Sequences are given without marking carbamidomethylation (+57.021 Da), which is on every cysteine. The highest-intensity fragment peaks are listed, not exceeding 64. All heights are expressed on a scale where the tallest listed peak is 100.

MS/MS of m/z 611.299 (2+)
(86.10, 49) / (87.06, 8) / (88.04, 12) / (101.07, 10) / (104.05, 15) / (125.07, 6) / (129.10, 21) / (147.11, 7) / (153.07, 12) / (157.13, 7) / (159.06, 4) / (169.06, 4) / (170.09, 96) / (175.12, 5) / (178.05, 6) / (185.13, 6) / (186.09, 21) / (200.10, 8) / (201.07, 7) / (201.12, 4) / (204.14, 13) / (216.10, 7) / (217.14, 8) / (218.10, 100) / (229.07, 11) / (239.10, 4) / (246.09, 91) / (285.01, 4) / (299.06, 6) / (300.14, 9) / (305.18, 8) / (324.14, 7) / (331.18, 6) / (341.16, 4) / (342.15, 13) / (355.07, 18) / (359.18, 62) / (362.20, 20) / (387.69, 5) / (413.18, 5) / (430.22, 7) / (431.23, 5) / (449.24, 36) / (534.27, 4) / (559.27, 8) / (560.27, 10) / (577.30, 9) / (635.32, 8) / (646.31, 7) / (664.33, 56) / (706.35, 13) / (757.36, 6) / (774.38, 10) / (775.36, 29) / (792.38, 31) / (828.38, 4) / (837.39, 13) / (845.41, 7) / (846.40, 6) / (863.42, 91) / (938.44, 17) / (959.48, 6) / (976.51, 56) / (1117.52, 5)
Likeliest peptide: NMLAQSQSGTGK
How sure: 99%
Next best: none in contention
Theoretical neutral mass: 1220.5819 Da
Protein match: ATP-dependent RNA helicase DBP5 (DBP5, Q4HY71)
Position in protein: 116-127
Order taken from the database: N1-M2
Ion assignments:
(86.10, 49) immonium L/I / (87.06, 8) a1 / (88.04, 12) ? / (101.07, 10) immonium Q / (104.05, 15) immonium M / (125.07, 6) ? / (129.10, 21) y1-H2O / (147.11, 7) y1 / (153.07, 12) ? / (157.13, 7) internal-LA-CO / (159.06, 4) ? / (169.06, 4) ? / (170.09, 96) ? / (175.12, 5) ? / (178.05, 6) ? / (185.13, 6) internal-LA / (186.09, 21) ? / (200.10, 8) internal-AQ / (201.07, 7) ? / (201.12, 4) ? / (204.14, 13) y2 / (216.10, 7) internal-QS / (217.14, 8) ? / (218.10, 100) a2 / (229.07, 11) b2-NH3 / (239.10, 4) ? / (246.09, 91) b2 / (285.01, 4) ? / (299.06, 6) ? / (300.14, 9) ? / (305.18, 8) y3 / (324.14, 7) ? / (331.18, 6) a3 / (341.16, 4) b3-H2O / (342.15, 13) b3-NH3 / (355.07, 18) ? / (359.18, 62) b3 / (362.20, 20) y4 / (387.69, 5) y8-H2O(2+) / (413.18, 5) b4-NH3 / (430.22, 7) b4 / (431.23, 5) y5-H2O / (449.24, 36) y5 / (534.27, 4) ? / (559.27, 8) ? / (560.27, 10) y6-NH3 / (577.30, 9) y6 / (635.32, 8) ? / (646.31, 7) y7-H2O / (664.33, 56) y7 / (706.35, 13) ? / (757.36, 6) ? / (774.38, 10) y8-H2O / (775.36, 29) y8-NH3 / (792.38, 31) y8 / (828.38, 4) ? / (837.39, 13) ? / (845.41, 7) y9-H2O / (846.40, 6) y9-NH3 / (863.42, 91) y9 / (938.44, 17) ? / (959.48, 6) y10-NH3 / (976.51, 56) y10 / (1117.52, 5) ?

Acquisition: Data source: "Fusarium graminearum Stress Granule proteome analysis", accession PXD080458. Species of origin: Fusarium graminearum. Sample details: extract: stress granule-enriched fraction. Digest: trypsin. Spectra from Q Exactive.